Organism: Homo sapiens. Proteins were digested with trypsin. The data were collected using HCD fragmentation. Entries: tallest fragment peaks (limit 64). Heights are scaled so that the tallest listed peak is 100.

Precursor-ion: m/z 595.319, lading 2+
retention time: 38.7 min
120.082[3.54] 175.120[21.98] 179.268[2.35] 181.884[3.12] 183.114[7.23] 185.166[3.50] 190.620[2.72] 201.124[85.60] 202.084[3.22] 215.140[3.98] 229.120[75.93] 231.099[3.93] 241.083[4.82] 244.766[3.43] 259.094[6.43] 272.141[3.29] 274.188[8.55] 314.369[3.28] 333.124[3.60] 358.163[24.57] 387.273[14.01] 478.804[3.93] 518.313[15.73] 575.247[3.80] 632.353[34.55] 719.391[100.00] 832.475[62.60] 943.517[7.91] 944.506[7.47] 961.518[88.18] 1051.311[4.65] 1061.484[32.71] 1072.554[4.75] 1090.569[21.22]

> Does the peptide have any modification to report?
Yes. To be listed: deamidation on Q3.

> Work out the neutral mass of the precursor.
(m/z − 1.00728) × 2 = 1188.623 Da.

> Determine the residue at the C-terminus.
Arginine, symbol R.

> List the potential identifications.
VEQ(deam)LSNMIVR (confidence 0.99)

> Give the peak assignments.
ion	m/z
y1	175.120
y2	274.188
y3	387.273
y4	518.313
y5	632.353
y6	719.391
y7	832.475
y8	961.518
y9	1090.569
b2	229.120
b3	358.163
y9-H2O	1072.554
a2	201.124
SN internal	202.084
EQ(deam)-CO internal	231.099
EQ(deam)-H2O internal	241.083
EQ(deam) internal	259.094
SNM internal	333.124

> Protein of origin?
Transforming growth factor beta-1 proprotein (TGFB1, P01137), residues 376 to 385.

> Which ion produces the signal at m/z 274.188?
It is y2 at m/z 274.188: the last 2 residues (VR), charge 1+.